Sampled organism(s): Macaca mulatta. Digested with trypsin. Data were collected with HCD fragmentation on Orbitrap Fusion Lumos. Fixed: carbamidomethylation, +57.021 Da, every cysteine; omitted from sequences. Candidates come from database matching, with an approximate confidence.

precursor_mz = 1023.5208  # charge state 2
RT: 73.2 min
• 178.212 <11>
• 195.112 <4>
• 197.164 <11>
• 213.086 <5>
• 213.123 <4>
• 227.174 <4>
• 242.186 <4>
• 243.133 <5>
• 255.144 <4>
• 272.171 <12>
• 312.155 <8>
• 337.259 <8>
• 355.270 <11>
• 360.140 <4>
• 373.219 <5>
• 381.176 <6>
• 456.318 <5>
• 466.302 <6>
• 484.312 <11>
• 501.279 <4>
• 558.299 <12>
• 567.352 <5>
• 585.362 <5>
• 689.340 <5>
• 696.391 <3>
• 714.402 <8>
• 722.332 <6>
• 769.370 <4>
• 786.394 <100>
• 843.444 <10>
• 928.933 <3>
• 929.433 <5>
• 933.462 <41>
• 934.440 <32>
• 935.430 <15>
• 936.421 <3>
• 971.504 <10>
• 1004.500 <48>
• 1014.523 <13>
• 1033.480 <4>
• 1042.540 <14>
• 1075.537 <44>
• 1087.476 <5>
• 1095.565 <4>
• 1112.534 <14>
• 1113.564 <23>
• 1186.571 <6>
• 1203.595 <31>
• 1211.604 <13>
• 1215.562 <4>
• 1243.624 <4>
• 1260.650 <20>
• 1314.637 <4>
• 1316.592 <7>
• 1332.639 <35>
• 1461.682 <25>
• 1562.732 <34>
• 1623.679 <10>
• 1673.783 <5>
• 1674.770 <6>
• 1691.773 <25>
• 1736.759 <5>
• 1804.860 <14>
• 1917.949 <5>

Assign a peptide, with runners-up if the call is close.
KLLETEEQAAFPMGGATPR
How sure: 0.99
Alternative assignments: none in contention

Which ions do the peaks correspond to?
y2	272.171
y3	373.219
y5	501.279
y6	558.299
y7	689.340
y8	786.394
y9	933.462
y10	1004.500
y11	1075.537
y12	1203.595
y13	1332.639
y14	1461.682
y15	1562.732
y16	1691.773
y17	1804.860
y18	1917.949
b2	242.186
b3	355.270
b4	484.312
b5	585.362
b6	714.402
b7	843.444
b8	971.504
b9	1042.540
b11	1260.650
y2-17	255.144
y8-17	769.370
y12-17	1186.571
y13-18	1314.637
y14-18^2+	722.332
b3-18	337.259
b4-18	466.302
b5-18	567.352
b6-18	696.391
b10-18	1095.565
b11-17	1243.624
a4	456.318
parent-18^2+	1014.523
internal-LL	227.174
internal-LE	243.133
internal-ETE	360.140